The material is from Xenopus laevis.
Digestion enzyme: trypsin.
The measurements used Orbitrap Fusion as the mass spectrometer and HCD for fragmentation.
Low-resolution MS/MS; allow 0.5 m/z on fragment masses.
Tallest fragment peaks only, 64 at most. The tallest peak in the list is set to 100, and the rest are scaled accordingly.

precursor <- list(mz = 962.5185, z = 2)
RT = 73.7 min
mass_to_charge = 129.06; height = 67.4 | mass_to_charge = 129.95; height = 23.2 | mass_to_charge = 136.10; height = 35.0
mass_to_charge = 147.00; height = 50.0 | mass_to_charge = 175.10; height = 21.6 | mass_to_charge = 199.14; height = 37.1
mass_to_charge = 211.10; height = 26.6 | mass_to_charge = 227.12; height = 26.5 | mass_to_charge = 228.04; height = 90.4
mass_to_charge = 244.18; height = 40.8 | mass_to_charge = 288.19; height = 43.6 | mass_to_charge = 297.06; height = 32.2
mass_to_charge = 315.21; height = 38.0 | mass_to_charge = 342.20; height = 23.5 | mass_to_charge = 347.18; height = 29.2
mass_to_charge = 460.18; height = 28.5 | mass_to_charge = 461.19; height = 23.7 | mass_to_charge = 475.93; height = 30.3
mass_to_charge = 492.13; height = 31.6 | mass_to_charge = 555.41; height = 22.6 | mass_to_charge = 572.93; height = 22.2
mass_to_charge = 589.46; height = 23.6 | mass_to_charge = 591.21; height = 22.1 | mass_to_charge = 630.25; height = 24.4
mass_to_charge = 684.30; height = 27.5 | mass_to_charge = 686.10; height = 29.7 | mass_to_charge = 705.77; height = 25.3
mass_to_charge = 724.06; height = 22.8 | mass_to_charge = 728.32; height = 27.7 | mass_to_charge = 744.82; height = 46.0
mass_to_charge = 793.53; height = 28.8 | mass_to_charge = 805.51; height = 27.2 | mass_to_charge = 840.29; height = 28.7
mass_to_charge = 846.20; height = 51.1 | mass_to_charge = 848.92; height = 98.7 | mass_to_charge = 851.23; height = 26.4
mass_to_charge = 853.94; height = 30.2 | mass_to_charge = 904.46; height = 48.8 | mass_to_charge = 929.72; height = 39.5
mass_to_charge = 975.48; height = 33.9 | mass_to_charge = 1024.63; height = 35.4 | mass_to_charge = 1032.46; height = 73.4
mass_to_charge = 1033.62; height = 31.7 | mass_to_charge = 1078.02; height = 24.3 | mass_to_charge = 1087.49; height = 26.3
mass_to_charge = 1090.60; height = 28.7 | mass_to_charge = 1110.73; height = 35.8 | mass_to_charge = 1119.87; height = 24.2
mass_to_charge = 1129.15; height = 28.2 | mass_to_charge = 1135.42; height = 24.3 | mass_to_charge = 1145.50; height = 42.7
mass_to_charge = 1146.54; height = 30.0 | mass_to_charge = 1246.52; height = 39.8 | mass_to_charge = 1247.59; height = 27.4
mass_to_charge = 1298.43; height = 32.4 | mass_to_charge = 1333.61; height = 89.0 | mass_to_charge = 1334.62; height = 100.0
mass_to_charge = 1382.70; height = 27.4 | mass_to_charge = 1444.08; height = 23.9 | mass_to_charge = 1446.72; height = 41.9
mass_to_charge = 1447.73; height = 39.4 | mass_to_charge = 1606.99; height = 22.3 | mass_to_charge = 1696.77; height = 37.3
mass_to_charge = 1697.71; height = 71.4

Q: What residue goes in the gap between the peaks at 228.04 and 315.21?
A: The gap is 87.17, which matches serine (S), residue mass 87.03.

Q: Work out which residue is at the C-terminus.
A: Lysine, symbol K.

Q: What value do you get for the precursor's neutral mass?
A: Computed: 1923.022 Da. Method: (m/z − 1.00728) × 2.

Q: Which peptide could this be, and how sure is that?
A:
- VQSYLSTLGEKELESLK	99%

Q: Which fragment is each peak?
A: 129.06 (y1-H2O+); 136.10 (imm Y); 147.00 (y1+); 211.10 (b2-NH3+); 228.04 (b2+); 297.06 (b3-H2O+); 315.21 (b3+); 347.18 (y3+); 460.18 (b4-H2O+); 591.21 (b5+); 724.06 (y13++); 805.51 (y14++); 846.20 (y7+); 848.92 (y15++); 975.48 (y8+); 1032.46 (y9+); 1033.62 (y9+ iso1); 1145.50 (y10+); 1146.54 (y10+ iso1); 1246.52 (y11+); 1247.59 (y11+ iso1); 1333.61 (y12+); 1446.72 (y13+); 1447.73 (y13+ iso1); 1696.77 (y15+)